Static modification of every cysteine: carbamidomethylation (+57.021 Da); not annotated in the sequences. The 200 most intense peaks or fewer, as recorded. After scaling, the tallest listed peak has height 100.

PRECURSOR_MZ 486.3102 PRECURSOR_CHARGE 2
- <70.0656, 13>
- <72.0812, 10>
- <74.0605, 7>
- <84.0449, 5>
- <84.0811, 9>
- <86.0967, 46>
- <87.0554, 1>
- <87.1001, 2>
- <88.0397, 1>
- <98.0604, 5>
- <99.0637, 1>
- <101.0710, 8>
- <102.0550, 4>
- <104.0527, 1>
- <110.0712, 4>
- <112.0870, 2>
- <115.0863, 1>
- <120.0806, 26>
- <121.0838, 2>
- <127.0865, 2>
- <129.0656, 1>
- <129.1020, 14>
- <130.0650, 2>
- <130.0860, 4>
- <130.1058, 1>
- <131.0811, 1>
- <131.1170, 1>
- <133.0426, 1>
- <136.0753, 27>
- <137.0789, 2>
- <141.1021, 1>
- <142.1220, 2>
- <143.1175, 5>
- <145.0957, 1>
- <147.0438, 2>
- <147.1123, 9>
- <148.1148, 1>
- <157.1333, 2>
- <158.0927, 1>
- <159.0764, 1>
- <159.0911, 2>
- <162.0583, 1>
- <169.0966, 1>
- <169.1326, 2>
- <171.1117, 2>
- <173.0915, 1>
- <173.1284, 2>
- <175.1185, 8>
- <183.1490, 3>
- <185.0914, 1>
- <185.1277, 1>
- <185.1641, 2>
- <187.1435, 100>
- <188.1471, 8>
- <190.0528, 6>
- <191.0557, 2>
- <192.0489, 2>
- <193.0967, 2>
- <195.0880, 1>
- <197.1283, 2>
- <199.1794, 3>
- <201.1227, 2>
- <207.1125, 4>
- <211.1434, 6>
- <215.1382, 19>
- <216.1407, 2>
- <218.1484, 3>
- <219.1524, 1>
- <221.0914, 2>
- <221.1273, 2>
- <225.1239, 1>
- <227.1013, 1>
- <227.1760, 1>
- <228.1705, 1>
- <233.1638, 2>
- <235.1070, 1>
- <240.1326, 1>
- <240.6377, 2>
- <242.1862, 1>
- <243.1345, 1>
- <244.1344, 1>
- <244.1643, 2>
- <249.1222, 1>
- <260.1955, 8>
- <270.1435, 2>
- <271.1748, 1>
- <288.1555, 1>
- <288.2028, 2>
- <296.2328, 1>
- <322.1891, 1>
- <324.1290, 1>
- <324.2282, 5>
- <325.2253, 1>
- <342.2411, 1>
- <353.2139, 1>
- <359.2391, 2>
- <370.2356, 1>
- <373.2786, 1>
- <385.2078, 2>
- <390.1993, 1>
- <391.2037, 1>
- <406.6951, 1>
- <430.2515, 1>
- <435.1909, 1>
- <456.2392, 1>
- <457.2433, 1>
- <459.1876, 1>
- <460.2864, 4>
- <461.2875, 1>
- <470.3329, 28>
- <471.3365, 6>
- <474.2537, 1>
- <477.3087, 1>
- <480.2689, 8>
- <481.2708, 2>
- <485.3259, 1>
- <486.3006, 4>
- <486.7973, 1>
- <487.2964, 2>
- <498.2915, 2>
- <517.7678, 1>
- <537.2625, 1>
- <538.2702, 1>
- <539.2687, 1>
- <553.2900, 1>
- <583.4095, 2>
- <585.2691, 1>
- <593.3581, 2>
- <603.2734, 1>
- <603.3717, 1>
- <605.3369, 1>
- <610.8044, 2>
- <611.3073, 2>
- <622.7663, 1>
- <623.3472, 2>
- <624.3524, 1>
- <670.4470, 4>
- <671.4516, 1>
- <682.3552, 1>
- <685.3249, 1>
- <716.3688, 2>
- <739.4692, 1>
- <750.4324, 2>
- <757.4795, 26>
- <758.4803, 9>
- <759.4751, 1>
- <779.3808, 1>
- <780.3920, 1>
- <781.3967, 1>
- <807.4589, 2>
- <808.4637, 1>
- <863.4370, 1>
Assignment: TLSSIPLLK - confident
Backbone bonds with an ion: 7 of 8
Protein match: Ubiquitin-fold modifier-conjugating enzyme 1 (A0A7M6UUY4)
Neutral mass: 970.606 Da
Explained peaks: a2 187.1435, L/I immonium 86.0967, y4 470.3329, y7 757.4795, b2 215.1382, y1-H2O 129.1020, P immonium 70.0656, y7 isotope 758.4803, y1 147.1123, K-NH3 immonium 84.0811, y2 260.1955, a2 isotope 188.1471, a1 74.0605, y4 isotope 471.3365, int IP 211.1434, int IPL 324.2282, y1-NH3 130.0860, y6 670.4470, int LL-CO 199.1794, int IP-CO 183.1490, L/I immonium isotope 87.1001, int LS-CO 173.1284, int LS 201.1227, b2-H2O 197.1283, b2 isotope 216.1407, int LSS-H2O 270.1435, y5 583.4095, int SSIP 385.2078, y2-H2O 242.1862, y6 isotope 671.4516, precursor-H2O++ 477.3087, int LL 227.1760, y3 373.2786, y1-H2O isotope 130.1058, y7-H2O++ 370.2356, y7-H2O 739.4692, int LSS 288.1555, y1 isotope 148.1148

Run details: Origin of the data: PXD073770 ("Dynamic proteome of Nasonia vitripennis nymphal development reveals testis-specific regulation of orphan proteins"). The sample was sourced from Nasonia vitripennis. Proteolytic enzyme: trypsin. What were the spectra measured on? Q Exactive HF.